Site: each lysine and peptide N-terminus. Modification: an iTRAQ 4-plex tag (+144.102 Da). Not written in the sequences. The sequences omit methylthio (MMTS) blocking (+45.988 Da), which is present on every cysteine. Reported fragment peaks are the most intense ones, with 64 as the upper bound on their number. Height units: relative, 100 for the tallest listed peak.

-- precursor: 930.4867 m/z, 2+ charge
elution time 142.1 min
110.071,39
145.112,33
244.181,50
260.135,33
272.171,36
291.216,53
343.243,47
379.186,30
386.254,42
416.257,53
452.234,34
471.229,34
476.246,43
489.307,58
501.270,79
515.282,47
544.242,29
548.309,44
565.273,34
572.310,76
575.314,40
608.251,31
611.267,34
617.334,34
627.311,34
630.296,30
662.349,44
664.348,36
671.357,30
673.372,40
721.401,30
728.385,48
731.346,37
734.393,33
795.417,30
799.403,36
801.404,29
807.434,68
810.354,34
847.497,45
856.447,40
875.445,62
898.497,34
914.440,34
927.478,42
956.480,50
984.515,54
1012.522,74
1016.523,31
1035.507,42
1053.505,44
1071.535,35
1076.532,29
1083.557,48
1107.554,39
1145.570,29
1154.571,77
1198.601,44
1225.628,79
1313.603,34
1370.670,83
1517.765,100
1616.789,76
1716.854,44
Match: VVFGDYIDIYDIQR
Confidence in the match: highly likely, 90%
Competing matches: none
Mods: only the fixed ones | Formula: C84[13C]3H130N19[15N]O25 | Bond coverage: 6 of 13 | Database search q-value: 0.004 | Observed mass: 1858.959 Da
Assignments: b1 at 244.181, b2 at 343.243, y3 at 416.257, y6 at 807.434, b8-H2O at 1035.507, y9 at 1198.601, y11 at 1370.670, y13 at 1616.789

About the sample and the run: Derived from Acidithiobacillus ferrooxidans ATCC 53993. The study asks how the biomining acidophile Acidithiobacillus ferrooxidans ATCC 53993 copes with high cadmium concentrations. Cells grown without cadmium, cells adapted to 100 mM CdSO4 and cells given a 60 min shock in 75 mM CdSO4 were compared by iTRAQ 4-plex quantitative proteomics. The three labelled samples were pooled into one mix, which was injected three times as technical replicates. Experimental condition: strain: ATCC 53993; material: cells; itraq mix: control (114), adapted to 100 mM CdSO4 (115), 60 min shock in 75 mM CdSO4 (116). Peptides were produced with trypsin as the protease. Spectra were acquired on TripleTOF 5600.